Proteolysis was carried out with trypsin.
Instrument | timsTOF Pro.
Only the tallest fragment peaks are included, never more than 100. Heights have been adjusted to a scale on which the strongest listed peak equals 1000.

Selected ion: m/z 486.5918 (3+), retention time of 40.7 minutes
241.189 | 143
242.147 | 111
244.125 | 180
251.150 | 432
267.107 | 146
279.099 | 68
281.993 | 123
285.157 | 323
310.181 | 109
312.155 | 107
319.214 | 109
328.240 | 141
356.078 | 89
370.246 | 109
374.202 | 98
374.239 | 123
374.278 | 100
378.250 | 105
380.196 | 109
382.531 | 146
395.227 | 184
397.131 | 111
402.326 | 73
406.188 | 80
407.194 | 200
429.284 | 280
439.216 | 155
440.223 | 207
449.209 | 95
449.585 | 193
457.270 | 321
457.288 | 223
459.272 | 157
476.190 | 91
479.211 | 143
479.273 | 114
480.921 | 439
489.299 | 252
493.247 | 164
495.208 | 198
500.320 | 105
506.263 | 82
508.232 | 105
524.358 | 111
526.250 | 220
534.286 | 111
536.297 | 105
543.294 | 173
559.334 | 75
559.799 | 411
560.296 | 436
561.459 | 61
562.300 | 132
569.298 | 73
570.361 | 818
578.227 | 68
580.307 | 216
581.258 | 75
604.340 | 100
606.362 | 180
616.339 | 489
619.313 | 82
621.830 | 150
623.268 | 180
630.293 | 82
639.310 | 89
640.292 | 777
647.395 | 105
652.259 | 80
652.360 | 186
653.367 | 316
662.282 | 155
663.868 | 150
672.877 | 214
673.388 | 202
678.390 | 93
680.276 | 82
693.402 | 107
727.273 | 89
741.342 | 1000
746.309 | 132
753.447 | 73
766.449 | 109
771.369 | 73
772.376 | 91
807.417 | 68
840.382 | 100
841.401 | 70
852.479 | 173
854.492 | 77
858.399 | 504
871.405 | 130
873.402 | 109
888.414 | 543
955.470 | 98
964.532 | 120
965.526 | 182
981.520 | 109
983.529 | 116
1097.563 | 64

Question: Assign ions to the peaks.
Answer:
m/z 741.342: y6
m/z 570.361: b6
m/z 640.292: y5
m/z 888.414: y7
m/z 480.921: precursor-NH3 3+
m/z 457.270: b5
m/z 429.284: a5
m/z 526.250: y4
m/z 623.268: y5-NH3
m/z 439.216: y3
m/z 621.830: y11 2+
m/z 310.181: y2
m/z 370.246: internal KGAL
m/z 508.232: y4-H2O
m/z 1097.563: y9-NH3

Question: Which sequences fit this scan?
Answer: SKGALIFTNSEYK
Match probability: 99%
Likely interfering peptide: LIIHESIYDKVK (3+, m/z 486.61): y3 374.278, b5 606.362, y7 852.479, y8 981.520